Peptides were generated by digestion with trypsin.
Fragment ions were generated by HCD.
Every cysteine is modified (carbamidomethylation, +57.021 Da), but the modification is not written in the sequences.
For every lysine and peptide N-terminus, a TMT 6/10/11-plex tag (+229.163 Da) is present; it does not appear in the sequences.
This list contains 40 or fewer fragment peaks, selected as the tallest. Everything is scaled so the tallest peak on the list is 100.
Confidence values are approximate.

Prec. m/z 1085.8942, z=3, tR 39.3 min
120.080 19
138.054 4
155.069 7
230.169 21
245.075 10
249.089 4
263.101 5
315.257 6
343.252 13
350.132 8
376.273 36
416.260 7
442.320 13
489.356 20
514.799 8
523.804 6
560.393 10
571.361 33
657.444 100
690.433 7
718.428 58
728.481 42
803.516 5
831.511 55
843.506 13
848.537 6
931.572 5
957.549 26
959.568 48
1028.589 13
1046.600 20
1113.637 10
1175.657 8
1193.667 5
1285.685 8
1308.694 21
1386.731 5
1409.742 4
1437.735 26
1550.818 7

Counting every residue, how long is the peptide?
It contains 26 residues.

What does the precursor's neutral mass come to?
A neutral mass of 3254.661 Da follows from (m/z − 1.00728) × 3.

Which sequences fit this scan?
IVEFLQSFDEITAM(+15.99)TGDGVNDAPALK
Confidence: high, 99%

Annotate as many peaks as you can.
376.273 y(1) | 489.356 y(2) | 560.393 y(3) | 657.444 y(4) | 728.481 y(5) | 843.506 y(6) | 957.549 y(7) | 1113.637 y(9) | 1285.685 y(11) | 1386.731 y(12) | 343.252 b(1) | 442.320 b(2) | 571.361 b(3) | 718.428 b(4) | 831.511 b(5) | 959.568 b(6) | 1046.600 b(7) | 1193.667 b(8) | 1308.694 b(9) | 1437.735 b(10) | 1550.818 b(11) | 1028.589 b(7)-H2O | 1175.657 b(8)-H2O | 315.257 a(1) | 690.433 a(4) | 803.516 a(5) | 931.572 a(6) | 1409.742 a(10) | 245.075 DE internal | 249.089 M(+15.99)T internal | 263.101 FD internal | 350.132 SFD internal | 120.080 Imm-F | 230.169 intact tag

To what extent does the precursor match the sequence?
Theory gives m/z 1085.9002; the error is then -5.5 ppm.